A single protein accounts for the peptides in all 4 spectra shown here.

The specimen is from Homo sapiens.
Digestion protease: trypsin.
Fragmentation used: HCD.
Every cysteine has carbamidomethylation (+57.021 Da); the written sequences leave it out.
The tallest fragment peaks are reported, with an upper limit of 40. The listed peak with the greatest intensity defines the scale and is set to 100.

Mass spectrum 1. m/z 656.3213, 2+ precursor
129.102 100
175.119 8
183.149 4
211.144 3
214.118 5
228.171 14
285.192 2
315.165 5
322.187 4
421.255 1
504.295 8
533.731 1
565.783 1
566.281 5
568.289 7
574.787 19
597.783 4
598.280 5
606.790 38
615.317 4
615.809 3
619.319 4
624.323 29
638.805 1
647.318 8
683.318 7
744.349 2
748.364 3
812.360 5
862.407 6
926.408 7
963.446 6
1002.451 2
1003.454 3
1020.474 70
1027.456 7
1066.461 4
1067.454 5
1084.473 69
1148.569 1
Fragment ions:
y1	175.119
b2-NH3	211.144
b2	228.171
b3	285.192
b6^2+	315.165
y2	322.187
y3	421.255
y4-CH4SO	504.295
y9-H2O^2+	533.731
y4	568.289
y10-CH4SO^2+	574.787
y10-H2O^2+	597.783
y10-NH3^2+	598.280
y10^2+	606.790
y5-CH4SO	619.319
p-CH4SO^2+	624.323
p-H2O^2+	647.318
y5	683.318
b7	744.349
y6-CH4SO	748.364
y6	812.360
y7-CH4SO	862.407
y7	926.408
y8-CH4SO	963.446
y9-CH4SO	1020.474
y8	1027.456
y9-H2O	1066.461
y9-NH3	1067.454
y9	1084.473
y10-CH4SO	1148.569
Assignment: VKGTNEDM(+15.99)VFR - 99%

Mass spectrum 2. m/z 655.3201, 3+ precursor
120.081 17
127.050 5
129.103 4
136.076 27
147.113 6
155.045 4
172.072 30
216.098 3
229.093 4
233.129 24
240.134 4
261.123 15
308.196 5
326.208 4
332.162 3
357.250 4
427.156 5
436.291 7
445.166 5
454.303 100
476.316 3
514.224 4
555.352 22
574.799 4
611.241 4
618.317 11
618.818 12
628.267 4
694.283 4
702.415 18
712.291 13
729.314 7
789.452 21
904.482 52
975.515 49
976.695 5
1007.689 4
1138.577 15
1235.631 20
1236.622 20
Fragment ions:
immonium F	120.081
y1-H2O	129.103
immonium Y	136.076
y1	147.113
b2-NH3	155.045
b2	172.072
NT internal	216.098
NN internal	229.093
PY-CO internal	233.129
PY internal	261.123
PPI internal	308.196
PYA internal	332.162
y3	357.250
y4-H2O	436.291
DNNT internal	445.166
y4	454.303
b5	514.224
y5	555.352
b6-NH3	611.241
y11^2+	618.317
y11^2+ isotope	618.818
b6	628.267
y6	702.415
b7-NH3	712.291
b7	729.314
y7	789.452
y8	904.482
y9	975.515
y10	1138.577
y11	1235.631
Assignment: GNIDNNTPYAN(+0.98)SFTPPIK - 99%

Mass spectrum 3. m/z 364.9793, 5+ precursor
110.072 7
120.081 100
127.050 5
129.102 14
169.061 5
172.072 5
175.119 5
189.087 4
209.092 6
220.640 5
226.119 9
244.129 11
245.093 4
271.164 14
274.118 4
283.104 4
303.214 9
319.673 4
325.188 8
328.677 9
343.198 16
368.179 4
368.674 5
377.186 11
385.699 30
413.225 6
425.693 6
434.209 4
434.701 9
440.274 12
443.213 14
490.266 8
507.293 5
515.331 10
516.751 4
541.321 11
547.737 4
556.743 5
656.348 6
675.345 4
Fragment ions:
immonium H	110.072
immonium F	120.081
y1-H2O	129.102
GN internal	172.072
y3^2+	220.640
b2-H2O	226.119
b2	244.129
y4^2+	271.164
y2	303.214
y5-H2O^2+	319.673
b3-H2O	325.188
y5^2+	328.677
b3	343.198
y6-NH3^2+	377.186
y6^2+	385.699
y7-H2O^2+	434.209
y7-NH3^2+	434.701
y3	440.274
y7^2+	443.213
b4	490.266
y8^2+	516.751
y4	541.321
y5	656.348
b6	675.345
Assignment: DKVFQGNFDNDTHRK - 99%

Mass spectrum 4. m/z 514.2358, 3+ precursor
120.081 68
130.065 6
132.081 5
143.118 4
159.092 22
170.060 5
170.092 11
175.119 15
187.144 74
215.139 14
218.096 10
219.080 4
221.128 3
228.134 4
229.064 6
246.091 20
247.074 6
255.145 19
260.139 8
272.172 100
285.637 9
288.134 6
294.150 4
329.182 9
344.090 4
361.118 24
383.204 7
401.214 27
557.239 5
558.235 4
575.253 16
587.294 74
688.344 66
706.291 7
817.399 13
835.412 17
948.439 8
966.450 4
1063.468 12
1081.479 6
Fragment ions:
immonium F	120.081
immonium W	159.092
y1	175.119
a2	187.144
b2	215.139
NM-CO internal	218.096
MD-CO internal	219.080
LN internal	228.134
NM internal	246.091
MD internal	247.074
y2-NH3	255.145
TW-CO internal	260.139
y2	272.172
y4-NH3^2+	285.637
TW internal	288.134
y4^2+	294.150
b3	329.182
NMD internal	361.118
y3-H2O	383.204
y3	401.214
b5-H2O	557.239
b5	575.253
y4	587.294
y5	688.344
b6	706.291
y6-H2O	817.399
y6	835.412
y7-H2O	948.439
y7	966.450
y8-H2O	1063.468
y8	1081.479
Assignment: TLNMDMFTWEPR - 99%

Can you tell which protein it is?
EGF-like repeat and discoidin I-like domain-containing protein 3 (EDIL3, O43854).

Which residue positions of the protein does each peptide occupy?
VKGTNEDMVFR (262-272), GNIDNNTPYANSFTPPIK (273-290), TLNMDMFTWEPR (343-354), DKVFQGNFDNDTHRK (430-444).

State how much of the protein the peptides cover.
The peptides cover 56 of the 480 residues, i.e. 12%.